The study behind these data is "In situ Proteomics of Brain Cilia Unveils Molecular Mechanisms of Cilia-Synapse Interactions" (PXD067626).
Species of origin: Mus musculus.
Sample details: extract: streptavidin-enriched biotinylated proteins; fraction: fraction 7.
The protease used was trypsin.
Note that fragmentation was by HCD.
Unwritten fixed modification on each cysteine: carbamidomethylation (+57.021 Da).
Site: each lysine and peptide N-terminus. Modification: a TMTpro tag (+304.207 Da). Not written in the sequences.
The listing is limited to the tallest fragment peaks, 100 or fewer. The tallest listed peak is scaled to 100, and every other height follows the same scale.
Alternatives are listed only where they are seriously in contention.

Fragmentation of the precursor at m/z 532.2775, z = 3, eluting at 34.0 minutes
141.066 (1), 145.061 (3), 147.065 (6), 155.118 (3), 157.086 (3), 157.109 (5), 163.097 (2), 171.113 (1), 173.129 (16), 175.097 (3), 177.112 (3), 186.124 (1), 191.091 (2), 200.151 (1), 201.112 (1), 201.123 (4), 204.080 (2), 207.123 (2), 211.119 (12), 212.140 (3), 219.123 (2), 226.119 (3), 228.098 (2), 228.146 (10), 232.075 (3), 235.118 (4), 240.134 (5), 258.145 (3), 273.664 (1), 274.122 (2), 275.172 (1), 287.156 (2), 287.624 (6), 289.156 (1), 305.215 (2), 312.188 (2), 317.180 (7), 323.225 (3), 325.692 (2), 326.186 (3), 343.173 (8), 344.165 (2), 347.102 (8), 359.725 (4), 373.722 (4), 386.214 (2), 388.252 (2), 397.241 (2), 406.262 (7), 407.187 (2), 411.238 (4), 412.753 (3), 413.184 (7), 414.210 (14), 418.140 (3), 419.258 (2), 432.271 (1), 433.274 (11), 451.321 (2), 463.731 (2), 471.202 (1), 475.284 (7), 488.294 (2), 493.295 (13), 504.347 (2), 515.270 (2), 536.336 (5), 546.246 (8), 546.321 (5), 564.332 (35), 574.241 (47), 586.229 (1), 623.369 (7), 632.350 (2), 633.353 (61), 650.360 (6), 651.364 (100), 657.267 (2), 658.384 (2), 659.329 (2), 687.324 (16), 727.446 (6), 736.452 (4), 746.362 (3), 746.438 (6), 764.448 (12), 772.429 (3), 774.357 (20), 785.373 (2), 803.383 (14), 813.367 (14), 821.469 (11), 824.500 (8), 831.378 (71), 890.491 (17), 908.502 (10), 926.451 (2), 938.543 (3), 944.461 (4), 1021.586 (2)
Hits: unassigned
Measured neutral mass: 1593.811 Da